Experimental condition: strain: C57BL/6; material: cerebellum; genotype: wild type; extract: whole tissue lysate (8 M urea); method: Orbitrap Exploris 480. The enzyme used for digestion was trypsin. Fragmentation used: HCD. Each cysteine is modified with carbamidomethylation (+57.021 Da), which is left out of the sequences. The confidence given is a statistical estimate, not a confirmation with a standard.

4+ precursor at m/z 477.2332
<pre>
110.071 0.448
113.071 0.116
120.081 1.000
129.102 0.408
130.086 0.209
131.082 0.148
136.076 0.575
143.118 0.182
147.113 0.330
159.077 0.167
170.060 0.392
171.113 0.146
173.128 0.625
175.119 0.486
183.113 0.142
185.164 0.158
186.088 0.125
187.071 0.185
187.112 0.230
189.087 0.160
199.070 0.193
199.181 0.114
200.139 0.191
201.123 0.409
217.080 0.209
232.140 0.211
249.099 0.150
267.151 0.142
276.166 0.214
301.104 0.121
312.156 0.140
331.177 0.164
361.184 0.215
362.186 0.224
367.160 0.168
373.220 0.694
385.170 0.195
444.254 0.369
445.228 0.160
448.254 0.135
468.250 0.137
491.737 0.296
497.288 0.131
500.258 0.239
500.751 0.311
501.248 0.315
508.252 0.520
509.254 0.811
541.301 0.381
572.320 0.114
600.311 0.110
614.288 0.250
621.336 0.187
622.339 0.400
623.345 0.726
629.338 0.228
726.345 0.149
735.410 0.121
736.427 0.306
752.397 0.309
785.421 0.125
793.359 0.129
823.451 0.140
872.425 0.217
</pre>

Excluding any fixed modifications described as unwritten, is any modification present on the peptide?
No.

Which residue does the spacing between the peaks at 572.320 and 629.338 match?
The step is 57.018; glycine (G) has residue mass 57.021 and matches it.

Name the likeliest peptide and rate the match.
EVYMGNVIQGGEGQAPTR
Posterior probability: 0.99

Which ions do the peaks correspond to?
136.076 = imm(Y), 175.119 = y1, 187.112 = y3++, 201.123 = a2, 276.166 = y2, 373.220 = y3, 444.254 = y4, 491.737 = y10-H2O++, 500.751 = y10++, 501.248 = y10++ iso1, 572.320 = y5, 629.338 = y6, 793.359 = b7, 872.425 = y9

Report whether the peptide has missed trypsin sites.
No missed cleavages.